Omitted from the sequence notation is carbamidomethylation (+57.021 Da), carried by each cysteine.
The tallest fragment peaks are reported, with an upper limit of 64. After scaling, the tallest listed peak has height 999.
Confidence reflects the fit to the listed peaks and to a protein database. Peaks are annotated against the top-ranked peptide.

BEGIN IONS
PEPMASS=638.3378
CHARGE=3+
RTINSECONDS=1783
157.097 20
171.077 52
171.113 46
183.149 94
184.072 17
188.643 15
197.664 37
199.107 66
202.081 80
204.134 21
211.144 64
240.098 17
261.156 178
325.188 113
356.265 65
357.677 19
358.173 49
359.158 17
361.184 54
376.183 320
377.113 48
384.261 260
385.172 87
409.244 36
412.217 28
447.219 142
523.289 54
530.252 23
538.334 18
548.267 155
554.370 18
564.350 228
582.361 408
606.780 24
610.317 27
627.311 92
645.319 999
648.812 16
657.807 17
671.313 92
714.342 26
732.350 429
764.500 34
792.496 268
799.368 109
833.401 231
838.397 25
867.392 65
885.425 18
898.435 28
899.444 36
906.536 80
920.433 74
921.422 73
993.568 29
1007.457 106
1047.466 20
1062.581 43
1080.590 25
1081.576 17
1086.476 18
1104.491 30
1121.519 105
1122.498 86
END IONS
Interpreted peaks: y2 +GK (204.134), y3 +G (261.156), y4 +N[Deamidated] (376.183), y5 +A (447.219), y6 +T (548.267), y7 +P (645.319), y8 +S (732.350), y9 +T (833.401), y10 +S (920.433), y11 +S (1007.457), y12 +N (1121.519), b4 (384.261), b6 +PT (582.361), b8 +PI (792.496), b9 +N (906.536), b10 +S (993.568), y4-H2O (358.173), y4-NH3 (359.158), y6-H2O (530.252), y7-H2O (627.311), y8-H2O (714.342), y8-H2O 2+ (357.677), y12-NH3 (1104.491), y14-NH3 2+ (657.807), b2-NH3 (211.144), b6-H2O (564.350), a4 (356.265), a6 (554.370), a8 (764.500), VG internal (157.097), PT-CO internal (171.113), NS-H2O internal (184.072), PT internal (199.107), NS internal (202.081), PIN internal (325.188), PTAN[Deamidated] internal (385.172), PTPI internal (409.244), PINS internal (412.217), PTPIN internal (523.289), PTPINS internal (610.317)
First choice: KVGVPTPINSSTSPTAN[Deamidated]GGK
Match confidence: confident
Mods: deamidation on N17 | Molecular formula: C81H137N23O30 | Theoretical neutral mass: 1911.9902 Da | Intensity explained: 83% | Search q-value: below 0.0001 | Source protein: Protein phosphatase PP2A regulatory subunit B (SMACR_04241, A0A8S8ZUE0) | Position in protein: 403-422 | Species: Sordaria macrospora | Neutral mass: 1911.992 Da | Order not fixed by the main ion series: K1-V4, P5-T6, P7-I8, G19-K20

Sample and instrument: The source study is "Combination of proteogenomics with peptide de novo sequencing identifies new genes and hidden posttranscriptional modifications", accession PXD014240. Sample organism: Sordaria macrospora. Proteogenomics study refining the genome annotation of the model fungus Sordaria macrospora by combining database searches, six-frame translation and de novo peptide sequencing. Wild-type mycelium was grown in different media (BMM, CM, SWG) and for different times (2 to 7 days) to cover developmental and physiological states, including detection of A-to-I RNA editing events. Sample details: strain: R19027 (wild type); genotype: wild type; genome: PRJNA391581; material: mycelium; time: 7 days; medium: BMM liquid medium; method: trypsin digestion, pH 8. Protease: trypsin.